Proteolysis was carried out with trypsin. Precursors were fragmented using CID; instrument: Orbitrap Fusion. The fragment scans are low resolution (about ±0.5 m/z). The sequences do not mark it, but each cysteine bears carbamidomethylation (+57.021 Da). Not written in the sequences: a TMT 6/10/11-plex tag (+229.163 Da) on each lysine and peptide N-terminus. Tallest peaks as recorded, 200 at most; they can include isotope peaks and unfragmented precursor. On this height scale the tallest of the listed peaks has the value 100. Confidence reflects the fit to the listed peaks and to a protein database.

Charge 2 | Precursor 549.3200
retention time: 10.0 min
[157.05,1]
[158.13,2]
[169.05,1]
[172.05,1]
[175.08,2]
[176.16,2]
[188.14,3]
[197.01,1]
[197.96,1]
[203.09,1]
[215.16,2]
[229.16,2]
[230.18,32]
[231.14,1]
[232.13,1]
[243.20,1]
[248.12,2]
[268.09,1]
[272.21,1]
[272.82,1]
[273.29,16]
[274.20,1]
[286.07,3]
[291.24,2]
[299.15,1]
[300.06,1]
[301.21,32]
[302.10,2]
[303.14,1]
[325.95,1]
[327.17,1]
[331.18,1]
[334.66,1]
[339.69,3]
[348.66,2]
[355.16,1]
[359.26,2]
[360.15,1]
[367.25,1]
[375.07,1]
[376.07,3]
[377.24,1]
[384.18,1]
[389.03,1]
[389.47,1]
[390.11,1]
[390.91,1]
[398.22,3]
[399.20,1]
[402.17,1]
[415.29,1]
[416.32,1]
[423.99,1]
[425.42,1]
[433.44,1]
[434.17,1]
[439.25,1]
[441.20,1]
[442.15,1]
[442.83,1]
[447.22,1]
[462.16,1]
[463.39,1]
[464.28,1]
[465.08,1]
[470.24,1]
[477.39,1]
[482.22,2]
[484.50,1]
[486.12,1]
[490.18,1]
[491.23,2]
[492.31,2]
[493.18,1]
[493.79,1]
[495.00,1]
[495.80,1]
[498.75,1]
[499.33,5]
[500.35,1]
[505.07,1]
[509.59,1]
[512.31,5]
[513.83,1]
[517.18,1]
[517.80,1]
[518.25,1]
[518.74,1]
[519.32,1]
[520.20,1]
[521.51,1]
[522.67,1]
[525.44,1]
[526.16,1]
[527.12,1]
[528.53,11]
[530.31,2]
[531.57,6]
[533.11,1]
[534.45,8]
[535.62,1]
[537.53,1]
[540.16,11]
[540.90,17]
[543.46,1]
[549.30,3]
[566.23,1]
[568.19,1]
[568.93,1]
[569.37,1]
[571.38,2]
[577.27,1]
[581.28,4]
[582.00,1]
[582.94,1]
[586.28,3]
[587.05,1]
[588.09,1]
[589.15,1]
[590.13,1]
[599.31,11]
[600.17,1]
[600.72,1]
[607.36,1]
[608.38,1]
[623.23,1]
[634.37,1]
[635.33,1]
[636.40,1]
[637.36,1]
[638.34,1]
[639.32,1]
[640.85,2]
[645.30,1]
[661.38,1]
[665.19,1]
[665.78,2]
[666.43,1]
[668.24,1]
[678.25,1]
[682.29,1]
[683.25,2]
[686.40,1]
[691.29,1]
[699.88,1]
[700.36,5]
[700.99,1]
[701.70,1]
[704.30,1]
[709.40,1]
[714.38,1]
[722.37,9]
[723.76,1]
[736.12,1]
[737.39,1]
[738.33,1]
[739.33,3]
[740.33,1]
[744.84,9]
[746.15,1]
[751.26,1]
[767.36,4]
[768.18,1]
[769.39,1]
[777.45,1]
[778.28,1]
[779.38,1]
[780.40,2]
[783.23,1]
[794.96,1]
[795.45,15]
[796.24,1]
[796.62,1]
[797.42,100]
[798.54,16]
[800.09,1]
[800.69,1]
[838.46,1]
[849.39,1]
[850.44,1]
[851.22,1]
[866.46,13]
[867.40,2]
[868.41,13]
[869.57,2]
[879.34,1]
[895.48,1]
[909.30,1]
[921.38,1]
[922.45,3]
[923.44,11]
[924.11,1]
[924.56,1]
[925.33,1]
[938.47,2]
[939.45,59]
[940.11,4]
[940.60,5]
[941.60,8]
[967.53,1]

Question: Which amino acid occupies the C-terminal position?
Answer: Arginine [R].

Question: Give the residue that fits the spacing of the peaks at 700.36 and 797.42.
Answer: Spacing 97.06 -> proline (P), residue mass 97.05.

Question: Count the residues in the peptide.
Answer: Residue count: 9.

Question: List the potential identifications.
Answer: {"APNSPVAGR": 0.99}

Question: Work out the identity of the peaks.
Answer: 175.08 = y1, 215.16 = y2-NH3, 273.29 = a1, 286.07 = y3-NH3, 301.21 = b1, 398.22 = b2, 399.20 = b2 13C, 482.22 = y5-NH3, 499.33 = y5, 500.35 = y5 13C, 512.31 = b3, 540.16 = precursor-H2O++, 571.38 = a4, 581.28 = b4-H2O, 586.28 = y6, 599.31 = b4, 600.17 = b4 13C, 700.36 = y7, 795.45 = b6, 797.42 = y8, 798.54 = y8 13C, 866.46 = b7, 867.40 = b7 13C, 923.44 = b8

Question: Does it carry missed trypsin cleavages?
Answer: No missed cleavages.

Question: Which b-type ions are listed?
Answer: b1, b2, b3, b4, b6, b7 and b8.